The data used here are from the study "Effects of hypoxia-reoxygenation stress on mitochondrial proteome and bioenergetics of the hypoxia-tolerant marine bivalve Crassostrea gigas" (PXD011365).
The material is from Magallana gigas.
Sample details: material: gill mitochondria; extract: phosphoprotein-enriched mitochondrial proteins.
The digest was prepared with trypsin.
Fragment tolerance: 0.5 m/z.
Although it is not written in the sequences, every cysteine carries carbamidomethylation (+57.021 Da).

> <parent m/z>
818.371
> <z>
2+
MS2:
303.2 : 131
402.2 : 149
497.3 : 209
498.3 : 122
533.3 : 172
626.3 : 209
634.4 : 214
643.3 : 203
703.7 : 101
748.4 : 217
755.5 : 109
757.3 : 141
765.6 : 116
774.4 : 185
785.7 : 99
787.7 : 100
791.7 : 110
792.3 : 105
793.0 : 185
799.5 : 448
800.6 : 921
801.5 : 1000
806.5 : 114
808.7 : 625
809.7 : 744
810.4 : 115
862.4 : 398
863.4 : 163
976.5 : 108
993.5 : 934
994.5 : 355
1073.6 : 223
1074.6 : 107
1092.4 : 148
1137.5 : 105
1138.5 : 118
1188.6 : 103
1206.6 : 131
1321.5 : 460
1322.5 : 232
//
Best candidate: WQDNVMNNTMVQR
Estimated confidence: near certain
Close rivals: none in contention
Monoisotopic mass: 1634.7293 Da | Intensity explained: 54% | Cleavages seen: 9 of 12 | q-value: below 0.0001
Matched peaks:
y2: 303.2
y3 or a3: 402.2
y8++: 497.3
y4: 533.3
b5-NH3: 626.3
y5: 634.4
b5: 643.3
y6: 748.4
b6-NH3: 757.3
b6: 774.4
p-H2O++: 809.7
y7: 862.4
y7 M+1: 863.4
y8-NH3: 976.5
y8: 993.5
y8 M+1: 994.5
y9: 1092.4
y10-H2O: 1188.6
y10: 1206.6
y11: 1321.5
y11 M+1: 1322.5